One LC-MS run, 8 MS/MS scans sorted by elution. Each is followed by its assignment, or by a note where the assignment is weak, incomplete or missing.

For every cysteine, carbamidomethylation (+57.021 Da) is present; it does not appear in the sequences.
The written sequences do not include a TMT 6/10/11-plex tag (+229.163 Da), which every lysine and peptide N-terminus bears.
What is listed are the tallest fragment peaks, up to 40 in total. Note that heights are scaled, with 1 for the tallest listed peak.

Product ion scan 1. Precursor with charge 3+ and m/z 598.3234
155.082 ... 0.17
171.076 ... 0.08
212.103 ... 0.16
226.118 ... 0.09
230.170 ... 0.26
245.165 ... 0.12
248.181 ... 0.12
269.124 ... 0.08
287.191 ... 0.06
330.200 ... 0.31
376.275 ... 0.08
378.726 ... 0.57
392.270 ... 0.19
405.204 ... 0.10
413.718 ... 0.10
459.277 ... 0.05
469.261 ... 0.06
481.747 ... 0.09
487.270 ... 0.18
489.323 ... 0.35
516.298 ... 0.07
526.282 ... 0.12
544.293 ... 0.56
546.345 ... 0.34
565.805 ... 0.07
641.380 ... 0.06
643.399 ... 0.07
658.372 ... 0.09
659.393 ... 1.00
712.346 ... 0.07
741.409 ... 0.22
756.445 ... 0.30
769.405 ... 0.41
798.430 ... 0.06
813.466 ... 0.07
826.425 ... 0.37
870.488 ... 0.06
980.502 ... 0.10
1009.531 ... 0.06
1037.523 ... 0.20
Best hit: GP(+15.99)SGPQGPGGPP(+15.99)GP(+15.99)K - likely, 75%; something unlisted - long shot, 25%
Annotated peaks: 155.082 internal GP, 171.076 internal P(+15.99)G, 212.103 internal GPG, 226.118 internal PQ, 230.170 intact tag, 245.165 y2²⁺, 269.124 internal GPGG, 287.191 b1, 330.200 y4²⁺, 376.275 y1, 378.726 y5²⁺, 459.277 a3, 469.261 b3-H2O, 487.270 b3, 489.323 y2, 516.298 a4, 526.282 b4-H2O, 544.293 b4, 546.345 y3, 641.380 y4-H2O, 659.393 y4, 741.409 a6, 756.445 y5, 769.405 b6, 798.430 a7, 813.466 y6, 826.425 b7, 870.488 y7, 980.502 b9, 1009.531 a10, 1037.523 b10

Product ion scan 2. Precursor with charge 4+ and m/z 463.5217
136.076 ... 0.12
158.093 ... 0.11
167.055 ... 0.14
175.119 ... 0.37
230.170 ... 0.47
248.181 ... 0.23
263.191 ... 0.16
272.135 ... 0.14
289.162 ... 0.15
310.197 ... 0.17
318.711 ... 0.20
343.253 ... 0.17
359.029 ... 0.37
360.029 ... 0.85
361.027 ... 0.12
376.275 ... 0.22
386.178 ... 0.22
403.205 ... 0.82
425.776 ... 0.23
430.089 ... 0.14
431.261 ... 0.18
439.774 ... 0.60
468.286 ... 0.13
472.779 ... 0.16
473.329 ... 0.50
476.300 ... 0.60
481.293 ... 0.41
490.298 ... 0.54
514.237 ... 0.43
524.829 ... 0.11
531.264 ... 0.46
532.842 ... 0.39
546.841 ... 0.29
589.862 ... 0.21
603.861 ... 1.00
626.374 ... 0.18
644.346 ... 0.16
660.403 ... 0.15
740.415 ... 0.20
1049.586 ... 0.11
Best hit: LHRLETLNLQNNR isolated at M+1 - near certain, 99%
PTMs: only the fixed ones | Bond coverage: 10 of 12
Annotated peaks: 158.093 y1-NH3, 175.119 y1, 230.170 intact tag, 272.135 y2-NH3, 289.162 y2, 310.197 b3-NH3²⁺, 318.711 b3²⁺, 343.253 b1, 386.178 y3-NH3, 403.205 y3, 431.261 b5-NH3²⁺, 439.774 b5²⁺, 481.293 b6-H2O²⁺, 490.298 b6²⁺, 514.237 y4-NH3, 531.264 y4, 546.841 b7²⁺, 603.861 b8²⁺, 644.346 y5, 660.403 b9²⁺

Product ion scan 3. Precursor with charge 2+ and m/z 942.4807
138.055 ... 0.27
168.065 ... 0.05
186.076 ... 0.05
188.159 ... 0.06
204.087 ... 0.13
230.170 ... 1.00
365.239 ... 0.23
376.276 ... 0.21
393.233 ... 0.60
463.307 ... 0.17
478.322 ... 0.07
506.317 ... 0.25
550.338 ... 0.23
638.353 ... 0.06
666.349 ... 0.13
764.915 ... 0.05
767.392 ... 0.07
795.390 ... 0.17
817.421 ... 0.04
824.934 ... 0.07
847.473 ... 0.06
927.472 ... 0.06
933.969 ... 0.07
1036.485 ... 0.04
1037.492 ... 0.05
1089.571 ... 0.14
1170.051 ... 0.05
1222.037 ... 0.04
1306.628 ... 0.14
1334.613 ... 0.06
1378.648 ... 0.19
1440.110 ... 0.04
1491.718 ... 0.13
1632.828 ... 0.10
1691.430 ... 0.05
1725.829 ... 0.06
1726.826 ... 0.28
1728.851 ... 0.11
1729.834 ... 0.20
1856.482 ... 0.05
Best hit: YICENQDS(-18.01)ISSK - toss-up, 45%; YICENQD(-18.01)SISSK - toss-up, 45%
Too few site-determining ions to place the modification firmly.
Annotated peaks (best match): 230.170 intact tag, 365.239 a1, 376.276 y1, 393.233 b1, 463.307 y2, 478.322 a2, 506.317 b2, 550.338 y3, 638.353 a3, 666.349 b3, 767.392 a4, 795.390 b4, 847.473 y6, 933.969 p-NH3²⁺, 1037.492 b6, 1089.571 y8, 1306.628 a9, 1334.613 b9, 1378.648 y10, 1491.718 y11

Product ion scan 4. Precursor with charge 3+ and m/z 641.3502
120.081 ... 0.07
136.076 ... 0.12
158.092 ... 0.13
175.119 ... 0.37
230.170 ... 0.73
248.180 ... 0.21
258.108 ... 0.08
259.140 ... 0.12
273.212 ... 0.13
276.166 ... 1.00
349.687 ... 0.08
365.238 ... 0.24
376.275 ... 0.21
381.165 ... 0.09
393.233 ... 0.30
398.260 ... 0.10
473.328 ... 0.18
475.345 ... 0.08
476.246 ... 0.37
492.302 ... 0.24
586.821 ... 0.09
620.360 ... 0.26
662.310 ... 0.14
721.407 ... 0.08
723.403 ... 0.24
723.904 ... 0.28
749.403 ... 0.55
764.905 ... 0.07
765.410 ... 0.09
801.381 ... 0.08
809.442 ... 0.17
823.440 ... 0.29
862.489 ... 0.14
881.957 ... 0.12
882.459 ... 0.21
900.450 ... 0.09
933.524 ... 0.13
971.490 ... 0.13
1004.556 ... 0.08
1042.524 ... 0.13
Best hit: YVQELAAVRADAETR isolated at M+1 - near certain, 99%
PTMs: only the fixed ones | Bond coverage: 11 of 14
Annotated peaks: 136.076 immonium Y, 158.092 y1-NH3, 175.119 y1, 230.170 intact tag, 258.108 internal QE, 259.140 y2-NH3, 276.166 y2, 365.238 a1, 393.233 b1, 476.246 y4, 492.302 b2, 586.821 y11²⁺, 620.360 b3, 662.310 y6, 721.407 a4, 723.403 b11²⁺, 723.904 b11²⁺+i, 749.403 b4, 764.905 y14²⁺, 765.410 y14²⁺+i, 801.381 y7-NH3, 823.440 b13²⁺, 862.489 b5, 900.450 y8-NH3, 933.524 b6, 971.490 y9-NH3, 1004.556 b7, 1042.524 y10-NH3

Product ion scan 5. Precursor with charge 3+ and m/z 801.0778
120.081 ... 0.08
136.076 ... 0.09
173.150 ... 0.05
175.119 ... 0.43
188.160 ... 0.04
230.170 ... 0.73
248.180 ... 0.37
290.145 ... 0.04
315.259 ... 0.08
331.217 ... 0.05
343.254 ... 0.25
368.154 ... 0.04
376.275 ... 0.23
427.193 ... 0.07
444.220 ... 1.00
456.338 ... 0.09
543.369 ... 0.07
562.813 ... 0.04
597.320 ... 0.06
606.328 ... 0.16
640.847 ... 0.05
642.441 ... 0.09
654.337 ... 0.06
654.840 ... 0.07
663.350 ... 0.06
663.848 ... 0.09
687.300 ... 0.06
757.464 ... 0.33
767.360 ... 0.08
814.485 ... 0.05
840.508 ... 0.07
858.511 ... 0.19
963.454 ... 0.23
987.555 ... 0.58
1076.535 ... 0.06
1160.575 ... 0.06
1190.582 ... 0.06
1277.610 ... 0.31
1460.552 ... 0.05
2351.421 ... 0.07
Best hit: LISVDTEHSNIYLQN(+0.98)GPDR - near certain, 98%
PTMs: deamidation on N15 | Bond coverage: 15 of 18
Annotated peaks: 136.076 immonium Y, 175.119 y1, 230.170 intact tag, 290.145 y2, 315.259 a1, 343.254 b1, 368.154 internal TEH, 427.193 y4-NH3, 444.220 y4, 456.338 b2, 543.369 b3, 562.813 b8²⁺, 597.320 b9-H2O²⁺, 606.328 b9²⁺, 642.441 b4, 654.337 b10-H2O²⁺, 654.840 b10-NH3²⁺, 663.350 b10²⁺, 663.848 b10²⁺+i, 687.300 y6, 757.464 b5, 840.508 b6-H2O, 858.511 b6, 963.454 y8, 987.555 b7, 1076.535 y9, 1190.582 y10, 1277.610 y11

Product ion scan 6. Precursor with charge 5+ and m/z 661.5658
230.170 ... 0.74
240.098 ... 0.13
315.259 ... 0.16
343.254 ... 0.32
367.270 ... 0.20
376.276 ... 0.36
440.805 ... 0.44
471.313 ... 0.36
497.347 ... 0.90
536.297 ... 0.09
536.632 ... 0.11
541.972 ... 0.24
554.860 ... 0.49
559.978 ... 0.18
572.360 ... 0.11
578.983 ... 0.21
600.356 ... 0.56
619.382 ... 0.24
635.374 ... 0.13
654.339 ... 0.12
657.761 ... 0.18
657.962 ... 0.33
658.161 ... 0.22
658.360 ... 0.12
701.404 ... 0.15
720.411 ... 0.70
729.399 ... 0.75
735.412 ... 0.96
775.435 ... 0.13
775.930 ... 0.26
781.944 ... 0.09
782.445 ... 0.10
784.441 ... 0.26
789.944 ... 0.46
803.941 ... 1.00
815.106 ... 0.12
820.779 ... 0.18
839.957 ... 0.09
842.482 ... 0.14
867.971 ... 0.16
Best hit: IQEELSALRAEHQQDSEDLFKK isolated at M+2 - near certain, 98%
PTMs: only the fixed ones | Bond coverage: 16 of 21
Annotated peaks: 230.170 intact tag, 315.259 a1, 343.254 b1, 367.270 y2²⁺, 376.276 y1, 440.805 y3²⁺, 471.313 b2, 497.347 y4²⁺, 536.297 b12³⁺, 536.632 b12³⁺+i, 554.860 y5²⁺, 572.360 a3, 578.983 b13³⁺, 600.356 b3, 619.382 y6²⁺, 635.374 b9²⁺, 657.761 p-NH3⁵⁺, 657.962 p-NH3⁵⁺+i, 658.161 p-NH3⁵⁺+2i, 658.360 p-NH3⁵⁺+3i, 701.404 a4, 720.411 y8²⁺, 729.399 b4, 735.412 b11²⁺, 775.435 y9-H2O²⁺, 775.930 y9-NH3²⁺, 784.441 y9²⁺, 803.941 b12²⁺, 820.779 y17³⁺, 839.957 y10-NH3²⁺, 842.482 b5, 867.971 b13²⁺

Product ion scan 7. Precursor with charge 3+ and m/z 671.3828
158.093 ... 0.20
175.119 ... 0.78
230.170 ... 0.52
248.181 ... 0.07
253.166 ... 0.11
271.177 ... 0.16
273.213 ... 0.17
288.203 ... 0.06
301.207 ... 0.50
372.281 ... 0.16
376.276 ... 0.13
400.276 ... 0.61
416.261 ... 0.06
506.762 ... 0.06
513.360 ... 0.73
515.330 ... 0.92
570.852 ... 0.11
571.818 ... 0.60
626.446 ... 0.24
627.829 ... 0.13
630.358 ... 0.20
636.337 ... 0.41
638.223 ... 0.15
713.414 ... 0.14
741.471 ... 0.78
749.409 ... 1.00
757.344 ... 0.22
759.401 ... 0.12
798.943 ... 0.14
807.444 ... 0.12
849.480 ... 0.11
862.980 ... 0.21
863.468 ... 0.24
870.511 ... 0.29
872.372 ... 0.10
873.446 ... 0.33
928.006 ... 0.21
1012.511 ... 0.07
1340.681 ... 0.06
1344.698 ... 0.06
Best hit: AVLIDELRNEDVQLR - near certain, 99%
PTMs: only the fixed ones | Bond coverage: 13 of 14
Annotated peaks: 158.093 y1-NH3, 175.119 y1, 230.170 intact tag, 271.177 y2-NH3, 273.213 a1, 288.203 y2, 301.207 b1, 372.281 a2, 400.276 b2, 416.261 y3, 506.762 y8-NH3²⁺, 513.360 b3, 515.330 y4, 571.818 y9²⁺, 626.446 b4, 627.829 y10-NH3²⁺, 630.358 y5, 636.337 y10²⁺, 741.471 b5, 749.409 b11²⁺, 759.401 y6, 798.943 b12²⁺, 862.980 b13²⁺, 870.511 b6, 873.446 y7, 1012.511 y8-NH3

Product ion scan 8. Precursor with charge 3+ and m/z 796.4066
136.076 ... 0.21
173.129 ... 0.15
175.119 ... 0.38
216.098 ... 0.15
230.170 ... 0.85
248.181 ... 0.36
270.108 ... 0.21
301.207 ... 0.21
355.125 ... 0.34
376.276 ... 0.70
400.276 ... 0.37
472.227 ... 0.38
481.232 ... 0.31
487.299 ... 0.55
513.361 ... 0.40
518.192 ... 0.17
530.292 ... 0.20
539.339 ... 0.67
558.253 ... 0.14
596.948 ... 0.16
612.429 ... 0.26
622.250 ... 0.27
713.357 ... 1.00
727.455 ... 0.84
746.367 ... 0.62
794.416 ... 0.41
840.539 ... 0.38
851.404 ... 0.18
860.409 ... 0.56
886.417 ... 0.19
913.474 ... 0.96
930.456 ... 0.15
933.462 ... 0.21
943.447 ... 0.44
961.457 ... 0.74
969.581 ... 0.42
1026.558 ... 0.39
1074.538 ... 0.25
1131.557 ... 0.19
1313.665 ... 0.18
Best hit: WNTDNTLGTEITVED(-18.01)QLAR - toss-up, 55%; WNTDNTLGTEITVE(-18.01)DQLAR - long shot, 35%; something unlisted - long shot, 10%
Too few site-determining ions to place the modification firmly.
Annotated peaks (best match): 175.119 y1, 216.098 internal NT, 230.170 intact tag, 355.125 internal ED(-18.01)Q, 487.299 y4, 530.292 b2, 713.357 y6, 746.367 b4, 794.416 y7-H2O, 860.409 b5, 913.474 y8, 933.462 a6, 943.447 b6-H2O, 961.457 b6, 1026.558 y9, 1074.538 b7, 1131.557 b8, 1313.665 y12

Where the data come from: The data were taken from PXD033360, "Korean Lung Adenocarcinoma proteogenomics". The sample analysed here came from Homo sapiens. Protease for the digest: trypsin. Measured on Q Exactive (HCD).